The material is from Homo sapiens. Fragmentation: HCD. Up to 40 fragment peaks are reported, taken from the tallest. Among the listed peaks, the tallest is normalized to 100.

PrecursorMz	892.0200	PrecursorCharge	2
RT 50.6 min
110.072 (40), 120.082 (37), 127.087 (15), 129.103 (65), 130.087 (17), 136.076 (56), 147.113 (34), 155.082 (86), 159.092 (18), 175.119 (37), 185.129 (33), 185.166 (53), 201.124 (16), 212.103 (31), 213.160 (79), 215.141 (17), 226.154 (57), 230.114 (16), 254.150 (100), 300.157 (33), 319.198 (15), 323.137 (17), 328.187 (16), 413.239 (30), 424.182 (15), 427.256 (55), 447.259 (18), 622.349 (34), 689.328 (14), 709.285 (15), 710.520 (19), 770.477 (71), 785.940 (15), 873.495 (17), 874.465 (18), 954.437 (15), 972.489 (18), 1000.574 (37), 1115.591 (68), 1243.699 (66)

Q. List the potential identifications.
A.
- VLVDIKDTEPLIQTAK, 0.99

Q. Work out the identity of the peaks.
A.
ion	m/z
y1-H2O+	129.103
y1-NH3+	130.087
y1+	147.113
a2+	185.166
y2-NH3+	201.124
internal QT-H2O	212.103
b2+	213.160
internal QT	230.114
y3+	319.198
internal LVD	328.187
b4+	427.256
y4+	447.259
y11++	622.349
y7+	770.477
y14++	785.940
y9+	1000.574
y10+	1115.591
y11+	1243.699

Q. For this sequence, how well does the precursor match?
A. The mass error is +6.5 ppm, as the calculated m/z is 892.0142.

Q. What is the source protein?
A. T-complex protein 1 subunit epsilon (CCT5, P48643), residues 155 to 170.

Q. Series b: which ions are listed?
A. b2 and b4.